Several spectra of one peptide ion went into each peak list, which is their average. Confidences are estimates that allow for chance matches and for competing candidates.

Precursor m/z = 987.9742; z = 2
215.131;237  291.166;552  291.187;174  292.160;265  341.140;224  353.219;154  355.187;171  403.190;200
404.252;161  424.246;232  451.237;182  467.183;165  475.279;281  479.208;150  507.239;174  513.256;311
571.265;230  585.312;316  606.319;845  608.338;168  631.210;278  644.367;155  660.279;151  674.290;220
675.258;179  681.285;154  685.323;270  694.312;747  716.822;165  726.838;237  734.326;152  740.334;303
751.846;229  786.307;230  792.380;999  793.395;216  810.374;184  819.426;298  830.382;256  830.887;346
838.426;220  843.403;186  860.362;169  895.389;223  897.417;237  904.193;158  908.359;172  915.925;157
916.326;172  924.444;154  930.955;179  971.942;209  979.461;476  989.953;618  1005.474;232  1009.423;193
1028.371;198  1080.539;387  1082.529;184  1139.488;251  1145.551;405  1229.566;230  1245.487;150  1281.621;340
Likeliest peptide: IAMYSQSNNFNVMALSGK
Certainty: very strong, 99%
Formula: C85H135N23O27S2
Explained intensity: 35%
Bonds covered: 9 of 17
Residues whose order the peaks leave open: I1-M3, Y4-Q6, S7-N8, N11-V12, S16-K18
Peak annotations:
y6 606.319
b6 694.312
y3 291.166
precursor-NH3 2+ 979.461
y10 1080.539
y15 2+ 13C 830.887
y12 1281.621
y14-NH3 2+ 740.334
y8 819.426
y5 475.279
y15 2+ 830.382
b10-NH3 1139.488
b8 895.389
internal MALS 403.190
b9 1009.423
y4 404.252

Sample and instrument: Taxonomy: Zea mays. Spectra were acquired by CID fragmentation.